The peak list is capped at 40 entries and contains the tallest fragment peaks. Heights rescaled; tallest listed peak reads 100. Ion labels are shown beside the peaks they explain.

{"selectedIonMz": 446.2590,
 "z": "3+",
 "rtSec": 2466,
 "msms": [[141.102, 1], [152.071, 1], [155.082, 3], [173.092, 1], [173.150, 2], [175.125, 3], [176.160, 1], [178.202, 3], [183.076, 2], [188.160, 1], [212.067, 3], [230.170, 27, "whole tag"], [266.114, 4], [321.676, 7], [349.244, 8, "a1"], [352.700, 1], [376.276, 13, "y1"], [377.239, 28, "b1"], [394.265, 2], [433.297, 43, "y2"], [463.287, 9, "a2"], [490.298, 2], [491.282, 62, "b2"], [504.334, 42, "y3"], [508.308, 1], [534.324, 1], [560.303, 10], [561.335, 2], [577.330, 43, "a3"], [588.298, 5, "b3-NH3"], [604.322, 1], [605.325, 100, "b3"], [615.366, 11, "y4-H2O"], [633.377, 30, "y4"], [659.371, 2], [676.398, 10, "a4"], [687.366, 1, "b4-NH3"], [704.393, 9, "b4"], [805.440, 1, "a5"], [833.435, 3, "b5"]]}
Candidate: [TMT6plex]-FNNVEAGK[TMT6plex]
ID confidence: 99%
Modifications: a TMT 6/10/11-plex tag on the N-terminus and a TMT 6/10/11-plex tag on K8
Molecular formula: C54[13C]8H99N13[15N]2O17
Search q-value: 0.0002
From protein: Hydroxymethylglutaryl-CoA synthase, mitochondrial (Hmgcs2, P54869)
Precursor neutral mass: 1335.755 Da

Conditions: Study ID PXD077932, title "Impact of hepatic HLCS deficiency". Material from Mus musculus was analysed. Sample details: run type: fraction series; material: liver; genotype: Hlcs floxed; time: 24 h fasted; tmt mix: eGFP-injected control and iCre-injected Hlcs liver knockout; fraction: 5. Proteins were cut into peptides with trypsin. Acquired on Orbitrap Fusion Lumos with HCD.